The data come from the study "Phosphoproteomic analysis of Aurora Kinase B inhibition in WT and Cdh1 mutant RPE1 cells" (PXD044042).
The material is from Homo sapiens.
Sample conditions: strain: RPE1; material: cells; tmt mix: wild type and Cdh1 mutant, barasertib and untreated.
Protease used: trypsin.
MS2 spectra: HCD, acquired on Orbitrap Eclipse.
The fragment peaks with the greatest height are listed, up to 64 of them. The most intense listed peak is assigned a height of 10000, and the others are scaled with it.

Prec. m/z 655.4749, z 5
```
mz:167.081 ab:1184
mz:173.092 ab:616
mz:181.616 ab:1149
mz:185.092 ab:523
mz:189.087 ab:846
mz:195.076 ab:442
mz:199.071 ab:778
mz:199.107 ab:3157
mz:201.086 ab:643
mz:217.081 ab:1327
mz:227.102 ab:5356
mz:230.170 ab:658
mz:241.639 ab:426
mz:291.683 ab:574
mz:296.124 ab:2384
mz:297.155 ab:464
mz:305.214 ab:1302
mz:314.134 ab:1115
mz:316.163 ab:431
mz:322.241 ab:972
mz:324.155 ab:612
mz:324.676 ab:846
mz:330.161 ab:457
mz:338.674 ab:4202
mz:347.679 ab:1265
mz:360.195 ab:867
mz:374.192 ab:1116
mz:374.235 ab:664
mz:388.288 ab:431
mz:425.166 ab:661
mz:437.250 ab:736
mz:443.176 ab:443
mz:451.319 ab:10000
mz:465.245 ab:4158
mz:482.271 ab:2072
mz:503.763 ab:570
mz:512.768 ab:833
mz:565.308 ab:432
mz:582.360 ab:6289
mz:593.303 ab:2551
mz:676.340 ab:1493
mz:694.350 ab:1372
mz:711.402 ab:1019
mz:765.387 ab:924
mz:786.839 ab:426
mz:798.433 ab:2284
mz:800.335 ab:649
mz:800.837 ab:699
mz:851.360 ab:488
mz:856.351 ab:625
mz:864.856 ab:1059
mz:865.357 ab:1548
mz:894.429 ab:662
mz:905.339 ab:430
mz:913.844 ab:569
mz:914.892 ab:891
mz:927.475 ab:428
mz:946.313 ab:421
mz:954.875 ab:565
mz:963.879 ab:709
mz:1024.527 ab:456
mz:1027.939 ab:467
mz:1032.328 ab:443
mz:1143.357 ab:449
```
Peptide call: (+304.21)-C(+57.02)QTAEADS(+79.97)ES(+79.97)DHEVPEPESEMK(+304.21), 0.99
Molecular formula: C115[13C]14H205N29[15N]4O57P2S2
Explained intensity: 65%
Backbone bonds with an ion: 11 of 21
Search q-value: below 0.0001
Stretches of unproven order: A6-E16
Explained peaks: y1 at 451.32, y2 at 582.36, internal PE at 227.10, b1 at 465.25, internal PE-CO at 199.11, b2 at 593.30, internal PES-H2O at 296.12, y4 at 798.43, b3-H2O at 676.34, b3 at 694.35, internal ES at 217.08, whole tag at 305.21, internal PES at 314.13, y3 at 711.40, b4 at 765.39, internal ES-CO at 189.09, y6^2+ at 512.77, internal ES-H2O at 199.07, a1 at 437.25, b5 at 894.43, internal AE at 201.09, internal TA at 173.09, internal PEP at 324.16, y2^2+ at 291.68, y6-H2O^2+ at 503.76, b13-H3PO4^2+ at 913.84, y6 at 1024.53, internal EPES at 443.18, a2 at 565.31, y5 at 927.48